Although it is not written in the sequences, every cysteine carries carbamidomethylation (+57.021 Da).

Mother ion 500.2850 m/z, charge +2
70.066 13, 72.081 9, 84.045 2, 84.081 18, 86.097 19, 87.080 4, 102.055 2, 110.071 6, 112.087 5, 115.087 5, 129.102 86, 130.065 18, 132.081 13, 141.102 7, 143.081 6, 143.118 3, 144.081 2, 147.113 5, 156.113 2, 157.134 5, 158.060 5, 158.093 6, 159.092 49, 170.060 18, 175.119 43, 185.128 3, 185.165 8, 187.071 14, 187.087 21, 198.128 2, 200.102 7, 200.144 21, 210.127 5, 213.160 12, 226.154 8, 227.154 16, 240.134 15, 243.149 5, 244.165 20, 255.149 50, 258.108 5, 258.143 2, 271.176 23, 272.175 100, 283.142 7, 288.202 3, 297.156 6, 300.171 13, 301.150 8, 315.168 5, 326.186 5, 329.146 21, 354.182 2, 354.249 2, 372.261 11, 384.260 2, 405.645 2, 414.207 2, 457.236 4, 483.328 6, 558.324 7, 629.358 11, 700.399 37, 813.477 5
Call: WIAAGEKPK
Conf.: confident
PTMs: none; Formula: C47H74N12O12; Monoisotopic mass: 998.5549 Da; Precursor error: +0.5 ppm; Precursor neutral mass: 998.555 Da; Residues whose order the peaks leave open: G5-E6
Peak labels:
70.066 13 [immonium P], 72.081 9 [?], 84.045 2 [immonium E-H2O], 84.081 18 [immonium K-NH3], 86.097 19 [immonium L/I], 87.080 4 [?], 102.055 2 [immonium E], 110.071 6 [?], 112.087 5 [?], 115.087 5 [?], 129.102 86 [y1-H2O], 130.065 18 [?], 132.081 13 [?], 141.102 7 [?], 143.081 6 [?], 143.118 3 [?], 144.081 2 [?], 147.113 5 [y1], 156.113 2 [?], 157.134 5 [?], 158.060 5 [?], 158.093 6 [?], 159.092 49 [immonium W], 170.060 18 [?], 175.119 43 [?], 185.128 3 [?], 185.165 8 [?], 187.071 14 [?], 187.087 21 [?], 198.128 2 [?], 200.102 7 [AAG internal], 200.144 21 [?], 210.127 5 [?], 213.160 12 [?], 226.154 8 [y2-H2O], 227.154 16 [?], 240.134 15 [?], 243.149 5 [?], 244.165 20 [y2], 255.149 50 [?], 258.108 5 [AGE internal], 258.143 2 [?], 271.176 23 [?], 272.175 100 [a2], 283.142 7 [?], 288.202 3 [?], 297.156 6 [GEK-H2O internal], 300.171 13 [b2], 301.150 8 [?], 315.168 5 [GEK internal], 326.186 5 [?], 329.146 21 [AAGE internal], 354.182 2 [?], 354.249 2 [y3-H2O], 372.261 11 [y3], 384.260 2 [?], 405.645 2 [?], 414.207 2 [?], 457.236 4 [?], 483.328 6 [?], 558.324 7 [y5], 629.358 11 [y6], 700.399 37 [y7], 813.477 5 [y8]

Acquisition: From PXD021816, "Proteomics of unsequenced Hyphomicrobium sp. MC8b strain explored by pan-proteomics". The origin of the sample is Hyphomicrobium sp. MC8b. Recorded for this sample: strain: MC8b; material: cells; medium: mineral minimal medium; time: exponential phase; genome: PRJEB40967. The proteins had been digested by trypsin. Run on Q Exactive HF.